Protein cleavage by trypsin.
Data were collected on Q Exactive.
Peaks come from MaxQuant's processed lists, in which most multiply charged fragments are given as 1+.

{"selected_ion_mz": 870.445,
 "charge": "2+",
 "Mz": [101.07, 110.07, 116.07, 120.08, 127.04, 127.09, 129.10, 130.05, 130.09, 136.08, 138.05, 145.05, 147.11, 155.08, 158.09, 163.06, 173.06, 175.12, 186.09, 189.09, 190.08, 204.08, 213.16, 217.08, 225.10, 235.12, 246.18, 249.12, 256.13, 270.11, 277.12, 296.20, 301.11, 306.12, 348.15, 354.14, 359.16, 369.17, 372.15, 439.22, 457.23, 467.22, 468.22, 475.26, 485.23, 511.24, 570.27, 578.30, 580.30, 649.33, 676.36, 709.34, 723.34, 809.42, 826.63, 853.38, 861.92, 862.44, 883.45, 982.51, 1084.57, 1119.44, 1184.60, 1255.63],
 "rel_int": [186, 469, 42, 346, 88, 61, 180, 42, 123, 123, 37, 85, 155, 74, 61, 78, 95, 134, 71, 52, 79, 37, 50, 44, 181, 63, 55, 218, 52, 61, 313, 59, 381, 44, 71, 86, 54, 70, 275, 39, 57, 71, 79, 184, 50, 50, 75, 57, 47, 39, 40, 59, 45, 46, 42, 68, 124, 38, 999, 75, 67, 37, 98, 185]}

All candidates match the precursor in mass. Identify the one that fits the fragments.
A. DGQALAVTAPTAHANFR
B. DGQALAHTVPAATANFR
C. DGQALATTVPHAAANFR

DGQALATTVPHAAANFR, option C. Ion matches (b and y): 7 for A, 6 for B and 10 for C.

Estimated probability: 0.99
Annotated peaks:
imm(Q)	101.07
imm(H)	110.07
imm(F)	120.08
y1-NH3	158.09
b2	173.06
y1	175.12
int(GQ)	186.09
int(PH)	235.12
b3	301.11
b4-H2O	354.14
b4	372.15
b5-H2O	467.22
b5	485.23
y5	578.30
y6	649.33
y13-NH3++	676.36
parent-NH3++	861.92
y8	883.45
y9	982.51
y11	1184.60